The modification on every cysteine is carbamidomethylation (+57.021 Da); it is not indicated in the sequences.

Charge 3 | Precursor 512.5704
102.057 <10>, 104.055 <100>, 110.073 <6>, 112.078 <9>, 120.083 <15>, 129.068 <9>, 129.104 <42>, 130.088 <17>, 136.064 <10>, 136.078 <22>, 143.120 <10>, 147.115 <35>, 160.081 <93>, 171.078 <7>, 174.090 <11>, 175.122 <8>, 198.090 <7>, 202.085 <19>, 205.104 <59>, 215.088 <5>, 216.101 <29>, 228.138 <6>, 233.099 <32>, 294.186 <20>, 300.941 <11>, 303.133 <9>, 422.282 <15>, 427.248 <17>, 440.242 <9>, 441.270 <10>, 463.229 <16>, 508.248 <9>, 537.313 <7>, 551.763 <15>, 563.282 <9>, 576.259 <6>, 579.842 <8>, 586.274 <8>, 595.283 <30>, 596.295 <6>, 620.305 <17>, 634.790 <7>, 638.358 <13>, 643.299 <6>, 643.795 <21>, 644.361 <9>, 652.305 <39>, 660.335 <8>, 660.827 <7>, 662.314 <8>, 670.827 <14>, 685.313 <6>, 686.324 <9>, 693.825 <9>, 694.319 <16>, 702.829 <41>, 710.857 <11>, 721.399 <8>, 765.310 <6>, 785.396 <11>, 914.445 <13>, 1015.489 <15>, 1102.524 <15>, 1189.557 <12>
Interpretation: MTNSSTEM[Oxidation]TDKFK
Estimated probability: 0.99
Competing matches: none
Mods: oxidation on M8; Chemical formula: C62H102N16O25S2; Calculated monoisotopic mass: 1534.6643 Da; Error: +16.3 ppm; Share of listed intensity explained: 69%; Source protein: Signal recognition particle receptor FtsY (ftsY, A0A1D2KXM9); Location: 11-23; Measured neutral mass: 1534.689 Da; Residues the ladder does not order: none
Peak annotations:
ion	m/z
E immonium	102.057
M immonium	104.055
F immonium	120.083
y(1)-H2O	129.104
y(1)-NH3	130.088
y(1)	147.115
internal-NS-CO	174.090
internal-TN-H2O	198.090
internal-NS	202.085
a(2)	205.104
b(2)-H2O	215.088
internal-TN	216.101
b(2)	233.099
y(2)	294.186
internal-TNS	303.133
y(3)	422.282
y(8)++	508.248
y(4)	537.313
y(9)++	551.763
y(10)-CH4SO++	563.282
y(10)-H2O++	586.274
y(10)++	595.283
y(11)-CH4SO++	620.305
y(5)	638.358
y(11)-H2O++	643.299
y(11)-NH3++	643.795
y(11)++	652.305
y(12)-CH4SO++	670.827
y(12)-H2O++	693.825
y(12)-NH3++	694.319
y(12)++	702.829
y(6)-CH4SO	721.399
y(6)	785.396
y(7)	914.445
y(8)	1015.489
y(9)	1102.524
y(10)	1189.557

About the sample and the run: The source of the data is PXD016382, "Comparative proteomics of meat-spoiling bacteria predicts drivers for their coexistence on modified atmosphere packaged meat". Sample details: material: bacterial cells; medium: meat simulation medium; time: exponential growth phase. The proteins were cleaved with trypsin. The fragmentation method was HCD, and the measurements were made on Q Exactive HF-X.